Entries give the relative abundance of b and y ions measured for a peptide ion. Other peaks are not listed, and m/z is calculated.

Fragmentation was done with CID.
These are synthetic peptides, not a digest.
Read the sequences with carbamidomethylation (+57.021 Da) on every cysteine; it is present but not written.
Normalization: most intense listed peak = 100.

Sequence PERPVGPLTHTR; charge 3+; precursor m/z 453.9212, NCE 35
- 175.119 (rel. 7) = y1
- 207.116 (rel. 7) = y3++
- 227.103 (rel. 5) = b2
- 240.632 (rel. 5) = b4++
- 257.640 (rel. 11) = y4++
- 276.167 (rel. 19) = y2
- 290.166 (rel. 2) = b5++
- 314.182 (rel. 3) = y5++
- 318.677 (rel. 11) = b6++
- 362.709 (rel. 61) = y6++
- 367.203 (rel. 26) = b7++
- 383.204 (rel. 26) = b3
- 391.219 (rel. 92) = y7++
- 413.226 (rel. 42) = y3
- 423.745 (rel. 10) = b8++
- 440.754 (rel. 4) = y8++
- 474.269 (rel. 16) = b9++
- 480.257 (rel. 21) = b4
- 489.280 (rel. 14) = y9++
- 514.273 (rel. 84) = y4
- 542.799 (rel. 5) = b10++
- 567.331 (rel. 13) = y10++
- 579.325 (rel. 80) = b5
- 593.322 (rel. 7) = b11++
- 627.357 (rel. 25) = y5
- 631.852 (rel. 14) = y11++
- 636.346 (rel. 100) = b6
- 724.410 (rel. 15) = y6
- 733.399 (rel. 1) = b7
- 781.432 (rel. 21) = y7
- 846.483 (rel. 9) = b8
- 947.531 (rel. 4) = b9

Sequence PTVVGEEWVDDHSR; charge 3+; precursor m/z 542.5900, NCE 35
- 175.119 (rel. 1) = y1
- 199.108 (rel. 10) = b2
- 200.109 (rel. 4) = y3++
- 257.622 (rel. 2) = y4++
- 262.151 (rel. 2) = y2
- 298.176 (rel. 14) = b3
- 315.136 (rel. 8) = y5++
- 364.670 (rel. 11) = y6++
- 397.245 (rel. 12) = b4
- 399.210 (rel. 10) = y3
- 454.266 (rel. 5) = b5
- 457.709 (rel. 17) = y7++
- 514.237 (rel. 88) = y4
- 522.231 (rel. 25) = y8++
- 583.309 (rel. 5) = b6
- 586.752 (rel. 5) = y9++
- 615.263 (rel. 39) = y10++
- 629.264 (rel. 42) = y5
- 664.797 (rel. 65) = y11++
- 682.810 (rel. 6) = b12++
- 712.351 (rel. 17) = b7
- 714.331 (rel. 100) = y12++
- 726.326 (rel. 5) = b13++
- 728.332 (rel. 23) = y6
- 764.855 (rel. 38) = y13++
- 898.430 (rel. 8) = b8
- 914.411 (rel. 8) = y7
- 1043.454 (rel. 2) = y8
- 1112.526 (rel. 1) = b10
- 1229.518 (rel. 1) = y10

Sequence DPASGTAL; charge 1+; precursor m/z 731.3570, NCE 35
- 284.124 (rel. 3) = b3
- 361.208 (rel. 2) = y4
- 371.156 (rel. 8) = b4
- 428.178 (rel. 6) = b5
- 448.240 (rel. 11) = y5
- 519.277 (rel. 4) = y6
- 529.225 (rel. 45) = b6
- 600.262 (rel. 100) = b7
- 616.330 (rel. 9) = y7

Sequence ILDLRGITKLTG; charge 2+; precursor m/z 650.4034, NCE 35
- 227.175 (rel. 3) = b2
- 290.171 (rel. 2) = y3
- 342.202 (rel. 3) = b3
- 418.266 (rel. 4) = y4
- 479.806 (rel. 38) = y9++
- 505.821 (rel. 10) = b9++
- 519.314 (rel. 8) = y5
- 537.319 (rel. 7) = y10++
- 562.364 (rel. 100) = b10++
- 593.861 (rel. 7) = y11++
- 611.388 (rel. 7) = b5
- 612.887 (rel. 21) = b11++
- 632.398 (rel. 10) = y6
- 668.409 (rel. 2) = b6
- 689.419 (rel. 2) = y7
- 781.493 (rel. 21) = b7
- 845.520 (rel. 2) = y8
- 882.541 (rel. 19) = b8
- 958.604 (rel. 3) = y9
- 1010.636 (rel. 27) = b9
- 1073.631 (rel. 6) = y10
- 1123.720 (rel. 3) = b10

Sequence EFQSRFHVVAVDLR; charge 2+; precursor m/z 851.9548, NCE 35
- 288.203 (rel. 49) = y2
- 403.230 (rel. 2) = y3
- 466.722 (rel. 1) = b7++
- 502.298 (rel. 1) = y4
- 516.257 (rel. 2) = b8++
- 565.791 (rel. 3) = b9++
- 573.336 (rel. 3) = y5
- 601.309 (rel. 3) = b10++
- 648.310 (rel. 4) = b5
- 649.870 (rel. 1) = y11++
- 650.844 (rel. 5) = b11++
- 672.404 (rel. 5) = y6
- 708.357 (rel. 6) = b12++
- 713.899 (rel. 1) = y12++
- 764.899 (rel. 1) = b13++
- 771.472 (rel. 3) = y7
- 787.434 (rel. 16) = y13++
- 795.378 (rel. 2) = b6
- 908.531 (rel. 4) = y8
- 932.437 (rel. 2) = b7
- 1031.506 (rel. 4) = b8
- 1055.600 (rel. 7) = y9
- 1130.574 (rel. 3) = b9
- 1201.611 (rel. 2) = b10
- 1300.680 (rel. 3) = b11
- 1415.707 (rel. 100) = b12
- 1528.791 (rel. 4) = b13

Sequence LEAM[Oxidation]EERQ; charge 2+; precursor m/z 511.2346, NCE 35
- 147.076 (rel. 6) = y1
- 243.134 (rel. 34) = b2
- 303.178 (rel. 17) = y2
- 314.171 (rel. 7) = b3
- 354.653 (rel. 4) = y5++
- 390.171 (rel. 34) = y6++
- 432.220 (rel. 17) = y3
- 438.200 (rel. 17) = b7++
- 454.693 (rel. 7) = y7++
- 461.206 (rel. 14) = b4
- 561.263 (rel. 22) = y4
- 590.249 (rel. 7) = b5
- 708.298 (rel. 19) = y5
- 719.292 (rel. 8) = b6
- 779.335 (rel. 100) = y6
- 875.393 (rel. 38) = b7
- 908.378 (rel. 4) = y7

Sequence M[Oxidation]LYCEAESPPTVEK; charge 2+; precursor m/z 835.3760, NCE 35
- 261.127 (rel. 4) = b2
- 276.155 (rel. 3) = y2
- 375.224 (rel. 5) = y3
- 424.190 (rel. 13) = b3
- 476.271 (rel. 2) = y4
- 573.324 (rel. 6) = y5
- 584.221 (rel. 5) = b4
- 670.377 (rel. 100) = y6
- 705.316 (rel. 7) = y12++
- 713.263 (rel. 10) = b5
- 757.409 (rel. 53) = y7
- 784.300 (rel. 12) = b6
- 886.452 (rel. 20) = y8
- 913.343 (rel. 24) = b7
- 957.489 (rel. 24) = y9
- 1000.375 (rel. 44) = b8
- 1086.531 (rel. 16) = y10
- 1097.428 (rel. 2) = b9
- 1246.562 (rel. 30) = y11
- 1295.528 (rel. 4) = b11
- 1394.597 (rel. 8) = b12
- 1409.625 (rel. 15) = y12
- 1523.639 (rel. 5) = b13

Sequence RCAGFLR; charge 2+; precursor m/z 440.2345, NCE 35
- 175.119 (rel. 54) = y1
- 288.203 (rel. 4) = y2
- 296.637 (rel. 1) = b5++
- 317.139 (rel. 4) = b2
- 353.179 (rel. 3) = b6++
- 362.184 (rel. 1) = y6++
- 388.176 (rel. 3) = b3
- 435.271 (rel. 1) = y3
- 445.198 (rel. 8) = b4
- 492.293 (rel. 10) = y4
- 563.330 (rel. 31) = y5
- 592.266 (rel. 64) = b5
- 705.350 (rel. 100) = b6
- 723.361 (rel. 54) = y6

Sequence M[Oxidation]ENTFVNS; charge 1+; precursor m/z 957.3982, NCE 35
- 277.085 (rel. 2) = b2
- 391.128 (rel. 9) = b3
- 466.230 (rel. 3) = y4
- 492.176 (rel. 17) = b4
- 567.277 (rel. 8) = y5
- 639.244 (rel. 46) = b5
- 681.320 (rel. 5) = y6
- 738.313 (rel. 100) = b6
- 852.356 (rel. 41) = b7

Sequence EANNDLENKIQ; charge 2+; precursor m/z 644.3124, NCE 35
- 260.160 (rel. 12) = y2
- 315.130 (rel. 1) = b3
- 388.255 (rel. 13) = y3
- 429.173 (rel. 4) = b4
- 430.230 (rel. 1) = y7++
- 487.251 (rel. 2) = y8++
- 502.298 (rel. 32) = y4
- 514.736 (rel. 12) = b9++
- 544.200 (rel. 21) = b5
- 571.278 (rel. 31) = b10++
- 579.791 (rel. 7) = y10++
- 631.341 (rel. 32) = y5
- 657.284 (rel. 14) = b6
- 744.425 (rel. 18) = y6
- 786.326 (rel. 7) = b7
- 859.452 (rel. 10) = y7
- 900.369 (rel. 9) = b8
- 973.495 (rel. 6) = y8
- 1028.464 (rel. 23) = b9
- 1087.538 (rel. 3) = y9
- 1141.548 (rel. 100) = b10

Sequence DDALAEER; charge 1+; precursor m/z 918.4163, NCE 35
- 304.162 (rel. 6) = y2
- 415.182 (rel. 1) = b4
- 504.241 (rel. 1) = y4
- 617.325 (rel. 2) = y5
- 688.362 (rel. 100) = y6
- 803.389 (rel. 57) = y7

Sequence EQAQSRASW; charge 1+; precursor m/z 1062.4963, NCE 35
- 519.267 (rel. 4) = y4
- 606.299 (rel. 7) = y5
- 700.337 (rel. 33) = b6
- 734.358 (rel. 5) = y6
- 771.374 (rel. 8) = b7
- 805.395 (rel. 12) = y7
- 858.406 (rel. 35) = b8
- 933.454 (rel. 100) = y8